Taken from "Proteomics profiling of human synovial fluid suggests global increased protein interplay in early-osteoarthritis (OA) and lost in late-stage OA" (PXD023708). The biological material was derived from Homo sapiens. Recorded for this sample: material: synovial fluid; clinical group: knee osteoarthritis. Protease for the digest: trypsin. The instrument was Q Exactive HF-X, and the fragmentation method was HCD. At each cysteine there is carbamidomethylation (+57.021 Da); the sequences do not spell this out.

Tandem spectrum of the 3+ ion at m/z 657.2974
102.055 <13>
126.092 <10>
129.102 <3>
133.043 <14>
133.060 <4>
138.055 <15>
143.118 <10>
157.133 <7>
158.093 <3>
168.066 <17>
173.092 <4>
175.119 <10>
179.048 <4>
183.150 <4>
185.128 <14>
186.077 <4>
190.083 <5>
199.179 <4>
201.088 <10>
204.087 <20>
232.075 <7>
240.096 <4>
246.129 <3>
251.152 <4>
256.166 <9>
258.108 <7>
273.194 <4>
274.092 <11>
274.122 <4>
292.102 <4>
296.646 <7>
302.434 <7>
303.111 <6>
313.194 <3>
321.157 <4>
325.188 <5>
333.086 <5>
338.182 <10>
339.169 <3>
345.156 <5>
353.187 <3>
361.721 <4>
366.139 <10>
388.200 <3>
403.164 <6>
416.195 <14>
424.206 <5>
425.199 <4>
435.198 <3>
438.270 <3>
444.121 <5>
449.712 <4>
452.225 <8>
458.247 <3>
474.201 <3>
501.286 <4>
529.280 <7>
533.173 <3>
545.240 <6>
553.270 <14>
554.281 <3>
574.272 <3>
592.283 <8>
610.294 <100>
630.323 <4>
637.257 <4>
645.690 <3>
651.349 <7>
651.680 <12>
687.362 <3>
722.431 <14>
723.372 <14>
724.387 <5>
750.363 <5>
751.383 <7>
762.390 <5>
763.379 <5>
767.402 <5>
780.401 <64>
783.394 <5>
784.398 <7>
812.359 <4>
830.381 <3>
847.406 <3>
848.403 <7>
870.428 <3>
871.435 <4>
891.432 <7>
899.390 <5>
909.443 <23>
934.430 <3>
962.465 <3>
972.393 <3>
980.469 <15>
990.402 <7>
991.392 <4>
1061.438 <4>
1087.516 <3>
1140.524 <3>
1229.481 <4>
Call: LAACLEGN(+0.98)CAEGLGTNYR (very likely)
Molecular formula: C80H128N24O30S2
Monoisotopic mass: 1968.8670 Da
Precursor mass error: +1.7 ppm
Matched intensity: 58%
Bond coverage: 13 of 17
Protein match: Prothrombin (F2, P00734)
Neutral mass: 1968.870 Da
Residues whose order the peaks leave open: L1-A2, E6-C9
Explained peaks:
  175.119 y1
  338.182 y2
  452.225 y3
  553.270 y4
  610.294 y5
  723.372 y6
  780.401 y7
  909.443 y8
  185.128 b2
  256.166 b3
  416.195 b4
  529.280 b5
  990.402 b9
  1061.438 b10
  158.093 y1-NH3
  321.157 y2-NH3
  435.198 y3-NH3
  592.283 y5-H2O
  296.646 y5-H2O 2+
  353.187 y6-H2O 2+
  762.390 y7-H2O
  763.379 y7-NH3
  891.432 y8-H2O
  962.465 y9-H2O
  812.359 b8-H2O
  972.393 b9-H2O
  157.133 a2
  388.200 a4
  501.286 a5
  173.092 internal-AE-CO
  201.088 internal-AE
  232.075 internal-AC
  240.096 internal-AEG-H2O
  246.129 internal-CL-CO
  258.108 internal-AEG
  274.122 internal-CL
  303.111 internal-AAC
  333.086 internal-GN(+0.98)C
  345.156 internal-ACL
  403.164 internal-CLE
  474.201 internal-ACLE
  102.055 immonium E
  133.043 immonium C(cam)